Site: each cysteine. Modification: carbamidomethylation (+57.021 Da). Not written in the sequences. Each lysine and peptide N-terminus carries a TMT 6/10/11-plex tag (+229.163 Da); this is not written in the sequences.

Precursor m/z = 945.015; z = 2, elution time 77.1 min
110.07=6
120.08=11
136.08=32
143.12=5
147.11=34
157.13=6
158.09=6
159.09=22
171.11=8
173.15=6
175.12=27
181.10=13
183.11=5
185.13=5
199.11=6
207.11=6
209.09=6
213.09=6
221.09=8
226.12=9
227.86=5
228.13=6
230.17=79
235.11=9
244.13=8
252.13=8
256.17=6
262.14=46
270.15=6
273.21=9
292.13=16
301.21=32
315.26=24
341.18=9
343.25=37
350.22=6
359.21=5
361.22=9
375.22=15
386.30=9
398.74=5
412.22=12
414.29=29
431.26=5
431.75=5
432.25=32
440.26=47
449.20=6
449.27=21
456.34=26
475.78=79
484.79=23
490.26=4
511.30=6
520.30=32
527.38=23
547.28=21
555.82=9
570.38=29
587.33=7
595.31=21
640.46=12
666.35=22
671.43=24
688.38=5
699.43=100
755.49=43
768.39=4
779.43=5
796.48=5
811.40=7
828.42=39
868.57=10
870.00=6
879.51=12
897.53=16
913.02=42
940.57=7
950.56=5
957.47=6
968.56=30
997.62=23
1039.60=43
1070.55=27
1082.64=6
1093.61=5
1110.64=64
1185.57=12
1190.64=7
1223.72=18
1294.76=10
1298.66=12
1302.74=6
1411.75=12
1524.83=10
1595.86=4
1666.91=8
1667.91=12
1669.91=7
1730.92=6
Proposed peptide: AILLDLEPGTM[+15.9949]ESVR
Match confidence: 0.90
Competing matches: none
Mods: oxidation on M11 | Monoisotopic mass: 1888.0179 Da | Share of listed intensity explained: 28% | Cleavages seen: 10 of 14 | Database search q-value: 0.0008 | Source protein: Tubulin beta-3 chain (betaTub60D, P08841) | Observed mass: 1888.015 Da | Residues whose order the peaks leave open: P8-M11, S13-V14
Marked peaks: 175.12 y1, 361.22 y3, 490.26 y4, 301.21 b1, 414.29 b2, 527.38 b3, 640.46 b4, 755.49 b5, 868.57 b6, 997.62 b7, 158.09 y1-NH3, 828.42 y8-CH4SO, 957.47 y9-CH4SO, 1070.55 y10-CH4SO, 1185.57 y11-CH4SO, 1298.66 y12-CH4SO, 1411.75 y13-CH4SO, 1524.83 y14-CH4SO, 273.21 a1, 386.30 a2, 913.02 precursor-CH4SO++, 230.17 intact tag

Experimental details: Organism of origin: Drosophila melanogaster. Sample conditions: extract: iPOND streptavidin pull-down of EdU-labelled nascent chromatin; multiplexed conditions: EdU pulse and thymidine chase replicates. enzyme=trypsin. Spectra were acquired by HCD fragmentation.